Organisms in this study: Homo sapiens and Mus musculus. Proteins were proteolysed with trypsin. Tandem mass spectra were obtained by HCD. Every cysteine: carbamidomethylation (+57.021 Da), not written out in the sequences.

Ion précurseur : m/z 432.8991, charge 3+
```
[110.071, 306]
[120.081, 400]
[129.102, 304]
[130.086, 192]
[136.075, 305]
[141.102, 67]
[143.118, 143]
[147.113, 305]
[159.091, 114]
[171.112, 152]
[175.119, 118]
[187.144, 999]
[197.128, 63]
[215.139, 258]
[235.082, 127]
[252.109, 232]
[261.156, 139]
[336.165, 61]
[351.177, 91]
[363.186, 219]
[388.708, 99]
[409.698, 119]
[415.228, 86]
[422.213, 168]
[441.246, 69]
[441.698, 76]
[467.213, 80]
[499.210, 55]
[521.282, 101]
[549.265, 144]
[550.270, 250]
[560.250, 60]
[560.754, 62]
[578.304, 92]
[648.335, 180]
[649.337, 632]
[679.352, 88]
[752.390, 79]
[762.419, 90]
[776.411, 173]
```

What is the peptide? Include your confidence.
1) NHVAVPTHFFK: 0.99

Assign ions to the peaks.
147.113 = y1, 441.246 = y3, 578.304 = y4, 679.352 = y5, 776.411 = y6, 388.708 = y6^2, 252.109 = b2, 351.177 = b3, 422.213 = b4, 521.282 = b5, 129.102 = y1-H2O, 130.086 = y1-NH3, 235.082 = b2-NH3, 336.165 = internal PTH, 110.071 = H immonium, 120.081 = F immonium

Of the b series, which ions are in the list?
b2, b3, b4 and b5.

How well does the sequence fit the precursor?
Computed m/z 432.8998, giving -1.6 ppm error.

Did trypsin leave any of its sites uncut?
Zero.